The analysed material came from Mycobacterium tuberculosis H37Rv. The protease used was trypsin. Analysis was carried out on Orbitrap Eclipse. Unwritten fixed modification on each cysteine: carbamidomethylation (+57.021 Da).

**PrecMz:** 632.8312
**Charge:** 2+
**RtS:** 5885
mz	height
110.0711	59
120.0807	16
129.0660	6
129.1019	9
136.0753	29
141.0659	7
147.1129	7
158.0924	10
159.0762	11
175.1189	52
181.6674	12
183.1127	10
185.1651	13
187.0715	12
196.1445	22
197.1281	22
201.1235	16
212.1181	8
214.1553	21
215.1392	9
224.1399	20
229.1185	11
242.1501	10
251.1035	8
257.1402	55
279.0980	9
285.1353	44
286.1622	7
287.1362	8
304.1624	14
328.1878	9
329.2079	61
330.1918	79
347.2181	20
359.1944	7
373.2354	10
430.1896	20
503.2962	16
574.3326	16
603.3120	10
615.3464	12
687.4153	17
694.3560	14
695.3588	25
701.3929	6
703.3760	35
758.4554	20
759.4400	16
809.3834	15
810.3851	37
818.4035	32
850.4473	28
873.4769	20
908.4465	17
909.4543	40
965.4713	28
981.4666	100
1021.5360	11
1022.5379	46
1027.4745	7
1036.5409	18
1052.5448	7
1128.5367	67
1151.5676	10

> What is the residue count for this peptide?
Peptide length = 11 residues.

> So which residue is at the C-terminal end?
Arginine (R)

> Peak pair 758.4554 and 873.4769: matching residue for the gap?
Peak-to-peak difference 115.0215; matches aspartate (D), residue mass 115.0269.

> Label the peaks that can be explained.
175.12 [y1] | 574.33 [y5] | 687.42 [y6] | 758.46 [y7] | 873.48 [y8] | 1036.54 [y9] | 1151.57 [y10] | 229.12 [b2] | 158.09 [y1-NH3] | 201.12 [a2] | 136.08 [Imm-Y]

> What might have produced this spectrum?
LDYDALNATLR [0.99]
Probable co-eluting peptide: HFYSQAVEER, 2+, precursor 633.30. Ions: 285.14 [b2] | 304.16 [y2] | 603.31 [y5] | 818.40 [y7] | 981.47 [y8] | 1128.54 [y9]